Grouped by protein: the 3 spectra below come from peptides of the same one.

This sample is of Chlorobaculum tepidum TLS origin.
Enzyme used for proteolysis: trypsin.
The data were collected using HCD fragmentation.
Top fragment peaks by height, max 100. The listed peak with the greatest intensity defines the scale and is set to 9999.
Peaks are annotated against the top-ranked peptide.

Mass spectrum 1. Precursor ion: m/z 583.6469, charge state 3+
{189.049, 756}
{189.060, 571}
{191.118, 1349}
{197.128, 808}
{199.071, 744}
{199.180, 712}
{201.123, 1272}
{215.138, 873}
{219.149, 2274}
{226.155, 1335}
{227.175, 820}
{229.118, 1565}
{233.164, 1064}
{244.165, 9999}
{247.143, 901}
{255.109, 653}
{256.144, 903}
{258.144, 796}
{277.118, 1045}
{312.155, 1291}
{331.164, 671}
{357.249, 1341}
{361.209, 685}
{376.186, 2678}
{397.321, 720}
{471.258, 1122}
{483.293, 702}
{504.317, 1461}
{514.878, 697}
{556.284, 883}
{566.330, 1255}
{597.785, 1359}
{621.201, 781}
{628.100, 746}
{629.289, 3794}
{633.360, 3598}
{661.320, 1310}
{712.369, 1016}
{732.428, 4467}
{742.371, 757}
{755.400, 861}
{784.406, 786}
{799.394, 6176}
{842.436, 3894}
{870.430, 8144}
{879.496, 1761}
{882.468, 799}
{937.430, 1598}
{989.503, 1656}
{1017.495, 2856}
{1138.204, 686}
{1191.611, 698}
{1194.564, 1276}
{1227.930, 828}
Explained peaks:
244.17 → y2
870.43 → b8
799.39 → b7
732.43 → y6
842.44 → a8
629.29 → b5
633.36 → y5
1017.50 → b9
376.19 → internal-FVE
219.15 → internal-FV-CO
879.50 → y7
989.50 → a9
229.12 → b2
504.32 → y4
357.25 → y3
226.16 → y2-H2O
201.12 → a2
277.12 → internal-EF
247.14 → internal-FV
742.37 → b6
Peptide: DIRDELGAFVEFLPK, probability 99%

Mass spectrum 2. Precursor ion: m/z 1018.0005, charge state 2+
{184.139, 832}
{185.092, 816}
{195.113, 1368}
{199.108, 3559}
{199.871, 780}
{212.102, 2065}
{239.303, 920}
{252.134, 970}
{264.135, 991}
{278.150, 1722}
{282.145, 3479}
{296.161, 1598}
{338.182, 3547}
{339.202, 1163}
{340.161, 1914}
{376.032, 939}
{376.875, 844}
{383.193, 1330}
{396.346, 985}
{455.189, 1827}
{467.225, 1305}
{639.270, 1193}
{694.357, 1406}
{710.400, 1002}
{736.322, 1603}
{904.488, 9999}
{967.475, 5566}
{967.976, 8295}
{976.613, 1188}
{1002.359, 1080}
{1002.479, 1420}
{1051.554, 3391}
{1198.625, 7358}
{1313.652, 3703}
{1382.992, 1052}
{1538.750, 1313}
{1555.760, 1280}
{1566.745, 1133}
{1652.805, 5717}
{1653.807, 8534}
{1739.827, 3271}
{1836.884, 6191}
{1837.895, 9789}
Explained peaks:
904.49 → y7
1837.90 → y15 isotope
1653.81 → y13 isotope
967.98 → y16++ isotope
1198.63 → y9
1836.88 → y15
1652.81 → y13
967.48 → y16++
1313.65 → y10
199.11 → b2
338.18 → y2
282.15 → internal-PPS
1051.55 → y8
1739.83 → y14
212.10 → internal-PN
340.16 → internal-PNQ
455.19 → internal-PNQD
278.15 → b3-H2O
296.16 → b3
694.36 → y5
195.11 → internal-PP
383.19 → b4
467.23 → y3
1555.76 → y12
639.27 → internal-PSPNQD
339.20 → internal-PLQ
264.14 → internal-PPS-H2O
185.09 → internal-PS
Peptide: TPPSPNQDFFPLQVEYR, probability 99%

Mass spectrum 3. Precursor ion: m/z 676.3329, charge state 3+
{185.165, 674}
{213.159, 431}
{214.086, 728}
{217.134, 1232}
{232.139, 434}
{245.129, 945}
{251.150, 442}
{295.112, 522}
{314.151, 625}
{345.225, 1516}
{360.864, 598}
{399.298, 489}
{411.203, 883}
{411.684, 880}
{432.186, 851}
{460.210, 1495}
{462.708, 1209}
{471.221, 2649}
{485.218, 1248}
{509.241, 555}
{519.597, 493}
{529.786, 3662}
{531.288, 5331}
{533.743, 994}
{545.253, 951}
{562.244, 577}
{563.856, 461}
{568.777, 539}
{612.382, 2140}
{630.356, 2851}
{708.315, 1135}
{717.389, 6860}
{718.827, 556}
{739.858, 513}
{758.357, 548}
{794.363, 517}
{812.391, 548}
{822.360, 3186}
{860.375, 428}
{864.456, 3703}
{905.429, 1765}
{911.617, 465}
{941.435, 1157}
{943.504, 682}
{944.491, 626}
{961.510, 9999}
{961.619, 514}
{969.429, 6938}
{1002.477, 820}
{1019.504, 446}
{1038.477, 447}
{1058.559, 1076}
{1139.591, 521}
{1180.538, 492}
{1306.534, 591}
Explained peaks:
961.51 → y9
969.43 → b7
717.39 → y7
531.29 → y5
864.46 → y8
529.79 → y10++
822.36 → b6
630.36 → y6
905.43 → b7-CH4SO
345.23 → y3
485.22 → b7++
217.13 → internal-FP-CO
941.44 → a7
708.32 → b5
1058.56 → y10
533.74 → b8++
545.25 → b4
245.13 → internal-FP
411.68 → b6++
1002.48 → b8-CH4SO
943.50 → y9-H2O
944.49 → y9-NH3
562.24 → internal-HYNF
758.36 → b6-CH4SO
295.11 → b2
794.36 → a6
251.15 → internal-LH
232.14 → y2
Peptide: FM[Oxidation]LHYNFPPFSVGEIGR, probability 99%

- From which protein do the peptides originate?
  Polyribonucleotide nucleotidyltransferase (pnp, Q8KBY3).

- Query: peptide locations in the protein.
  TPPSPNQDFFPLQVEYR (48-64), FMLHYNFPPFSVGEIGR (393-409), DIRDELGAFVEFLPK (648-662).

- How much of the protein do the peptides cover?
  That is 49 of 733 residues, so 7%.